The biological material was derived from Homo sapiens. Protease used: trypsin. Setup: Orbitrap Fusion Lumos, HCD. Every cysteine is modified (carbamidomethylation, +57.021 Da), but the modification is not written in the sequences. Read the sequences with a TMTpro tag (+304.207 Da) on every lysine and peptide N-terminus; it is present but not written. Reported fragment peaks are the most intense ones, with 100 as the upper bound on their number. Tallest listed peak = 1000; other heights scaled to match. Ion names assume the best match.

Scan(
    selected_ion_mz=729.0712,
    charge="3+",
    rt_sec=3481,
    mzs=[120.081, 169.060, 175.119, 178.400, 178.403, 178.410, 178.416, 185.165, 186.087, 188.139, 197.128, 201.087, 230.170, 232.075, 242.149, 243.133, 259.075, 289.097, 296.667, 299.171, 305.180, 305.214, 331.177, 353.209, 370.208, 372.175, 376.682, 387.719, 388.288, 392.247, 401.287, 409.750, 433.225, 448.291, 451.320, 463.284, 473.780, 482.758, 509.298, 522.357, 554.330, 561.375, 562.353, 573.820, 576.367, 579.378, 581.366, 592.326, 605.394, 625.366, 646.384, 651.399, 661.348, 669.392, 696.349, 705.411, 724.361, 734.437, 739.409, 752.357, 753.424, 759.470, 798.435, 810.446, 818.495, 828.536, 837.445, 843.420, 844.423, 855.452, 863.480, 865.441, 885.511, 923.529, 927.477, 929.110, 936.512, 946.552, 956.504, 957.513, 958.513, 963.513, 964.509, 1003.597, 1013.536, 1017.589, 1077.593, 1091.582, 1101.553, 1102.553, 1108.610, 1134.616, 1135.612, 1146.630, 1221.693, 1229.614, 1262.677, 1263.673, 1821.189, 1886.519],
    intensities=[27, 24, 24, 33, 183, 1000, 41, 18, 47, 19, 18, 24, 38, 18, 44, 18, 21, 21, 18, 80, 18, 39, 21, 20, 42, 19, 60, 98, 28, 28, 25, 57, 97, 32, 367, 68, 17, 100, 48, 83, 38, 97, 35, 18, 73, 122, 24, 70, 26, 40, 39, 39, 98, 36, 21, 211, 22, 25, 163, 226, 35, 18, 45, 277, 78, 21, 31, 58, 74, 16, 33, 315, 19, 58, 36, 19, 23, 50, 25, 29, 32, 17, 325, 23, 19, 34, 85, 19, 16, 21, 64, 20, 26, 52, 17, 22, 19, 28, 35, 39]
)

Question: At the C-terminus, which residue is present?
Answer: Residue: lysine (K).

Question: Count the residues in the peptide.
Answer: The peptide is 14 residues long.

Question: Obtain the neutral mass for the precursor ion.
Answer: First m/z − 1.00728, then × 3: 2184.192 Da.

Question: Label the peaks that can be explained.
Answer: 451.32 y_1 | 579.38 y_2 | 739.41 y_3 | 370.21 y_3^2+ | 810.45 y_4 | 923.53 y_5 | 1108.61 y_7 | 1221.69 y_8 | 392.25 b_1 | 463.28 b_2 | 592.33 b_3 | 752.36 b_4 | 865.44 b_5 | 964.51 b_6 | 1077.59 b_7 | 1134.62 b_8 | 1262.68 b_9 | 562.35 y_2-NH3 | 1091.58 y_7-NH3 | 724.36 a_4 | 837.45 a_5 | 936.51 a_6 | 299.17 internal IGQ | 305.21 intact tag | 1135.61 b_8 isotope | 1263.67 b_9 isotope

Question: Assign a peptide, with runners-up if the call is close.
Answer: SAECLVIGQIACQK, 0.99

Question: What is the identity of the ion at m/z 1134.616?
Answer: The peak at m/z 1134.616 belongs to b_8, i.e. the first 8 residues (SAECLVIG), charge 1+.

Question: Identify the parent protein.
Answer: Selenocysteine-specific elongation factor (EEFSEC, P57772), residues 127 to 140.

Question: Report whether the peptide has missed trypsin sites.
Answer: Count: 0.

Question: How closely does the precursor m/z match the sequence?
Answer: Compared with the calculated m/z (729.0703), the error amounts to +1.2 ppm.